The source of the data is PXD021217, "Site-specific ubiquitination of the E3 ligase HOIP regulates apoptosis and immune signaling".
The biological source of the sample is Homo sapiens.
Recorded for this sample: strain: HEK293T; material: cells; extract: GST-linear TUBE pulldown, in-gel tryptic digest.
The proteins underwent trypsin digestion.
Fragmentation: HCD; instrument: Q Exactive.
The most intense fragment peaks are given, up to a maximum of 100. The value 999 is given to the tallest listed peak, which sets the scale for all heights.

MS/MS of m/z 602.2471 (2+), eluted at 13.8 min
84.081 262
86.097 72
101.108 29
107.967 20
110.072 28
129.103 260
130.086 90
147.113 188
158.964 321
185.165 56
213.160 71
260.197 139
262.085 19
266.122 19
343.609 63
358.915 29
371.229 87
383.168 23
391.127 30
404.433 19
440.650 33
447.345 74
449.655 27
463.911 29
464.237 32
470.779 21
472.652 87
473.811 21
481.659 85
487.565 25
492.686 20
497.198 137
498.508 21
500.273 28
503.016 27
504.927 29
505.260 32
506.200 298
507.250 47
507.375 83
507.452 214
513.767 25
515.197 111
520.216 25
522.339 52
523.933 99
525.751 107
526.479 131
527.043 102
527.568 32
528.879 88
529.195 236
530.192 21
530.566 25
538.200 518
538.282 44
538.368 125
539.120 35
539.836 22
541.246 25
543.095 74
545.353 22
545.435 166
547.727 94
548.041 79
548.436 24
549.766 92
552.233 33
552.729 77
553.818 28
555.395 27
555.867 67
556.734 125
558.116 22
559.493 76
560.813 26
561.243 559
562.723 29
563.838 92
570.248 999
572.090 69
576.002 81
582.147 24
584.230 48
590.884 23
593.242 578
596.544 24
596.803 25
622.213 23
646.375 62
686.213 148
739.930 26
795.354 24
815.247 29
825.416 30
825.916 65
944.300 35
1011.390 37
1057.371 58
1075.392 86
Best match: M(ox)NEEKEELK plus a calcium ion in place of two protons (+37.947 Da), site not determined (confidence 90%)
Source protein: TNFAIP3-interacting protein 1 (TNIP1, Q15025) | Position in protein: 483-491 | Species: Homo sapiens | Neutral mass: 1202.480 Da
Peaks accounted for: 147.113 y1, 260.197 y2, 646.375 y5, 262.085 b2, 391.127 b3, 558.116 b4, 686.213 b5, 343.609 b5²⁺, 815.247 b6, 944.300 b7, 472.652 b7²⁺, 1057.371 b8, 529.195 b8²⁺, 129.103 y1-H2O, 130.086 y1-NH3, 371.229 y3-H2O, 500.273 y4-H2O, 795.354 y6-H2O, 520.216 y8-NH3²⁺, 622.213 b5-CH4SO, 570.248 precursor-CH4SO²⁺, 593.242 precursor-H2O²⁺, 84.081 Imm-K-NH3, 86.097 Imm-L/I, 101.108 Imm-K